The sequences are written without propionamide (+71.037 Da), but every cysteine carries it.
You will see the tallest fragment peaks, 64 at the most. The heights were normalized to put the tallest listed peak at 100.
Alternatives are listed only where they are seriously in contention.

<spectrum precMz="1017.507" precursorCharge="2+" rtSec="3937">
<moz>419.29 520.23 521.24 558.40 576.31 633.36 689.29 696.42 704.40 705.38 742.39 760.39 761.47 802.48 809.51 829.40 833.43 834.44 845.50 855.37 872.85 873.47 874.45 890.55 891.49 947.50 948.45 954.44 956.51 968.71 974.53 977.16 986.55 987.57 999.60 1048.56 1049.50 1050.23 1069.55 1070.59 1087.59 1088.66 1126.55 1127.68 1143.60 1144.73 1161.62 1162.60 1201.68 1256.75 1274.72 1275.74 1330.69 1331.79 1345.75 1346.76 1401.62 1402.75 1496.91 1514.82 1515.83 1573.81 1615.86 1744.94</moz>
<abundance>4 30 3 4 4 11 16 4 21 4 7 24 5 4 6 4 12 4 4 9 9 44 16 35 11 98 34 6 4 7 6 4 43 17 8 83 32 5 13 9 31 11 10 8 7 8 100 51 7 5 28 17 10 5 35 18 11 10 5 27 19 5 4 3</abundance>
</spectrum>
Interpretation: AM(+15.99)IEDIAILTGGEAITEDR [near certain, 99%]
PTMs: oxidation on M2
Chemical formula: C85H144N22O33S
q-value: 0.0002
Neutral mass: 2032.999 Da
Matched peaks: 419.29 y3+, 520.23 y4+, 633.36 y5+, 704.40 y6+, 833.43 y7+, 890.55 y8+, 947.50 y9+, 1048.56 y10+, 1161.62 y11+, 1274.72 y12+, 1345.75 y13+, 1573.81 y15+, 576.31 b5+, 689.29 b6+, 760.39 b7+, 873.47 b8+, 986.55 b9+, 1087.59 b10+, 1201.68 b12+, 1330.69 b13+, 1401.62 b14+, 1514.82 b15+, 1615.86 b16+, 1744.94 b17+, 1143.60 y11-H2O+, 1256.75 y12-H2O+, 558.40 b5-H2O+, 742.39 b7-H2O+, 855.37 b8-H2O+, 1069.55 b10-H2O+, 1126.55 b11-H2O+, 1496.91 b15-H2O+, 845.50 a8+, 521.24 y4+ M+1, 705.38 y6+ M+1, 761.47 b7+ M+1, 834.44 y7+ M+1, 874.45 b8+ M+1, 891.49 y8+ M+1, 948.45 y9+ M+1, 987.57 b9+ M+1, 1049.50 y10+ M+1, 1070.59 b10-H2O+ M+1, 1088.66 b10+ M+1, 1127.68 b11-H2O+ M+1, 1162.60 y11+ M+1, 1275.74 y12+ M+1, 1331.79 b13+ M+1, 1346.76 y13+ M+1, 1402.75 b14+ M+1, 1515.83 b15+ M+1

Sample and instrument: Cleavage enzyme: trypsin. The instrument was LTQ Orbitrap Velos, and the fragmentation method was CID. Fragments were measured at unit resolution, so match them within 0.5 m/z.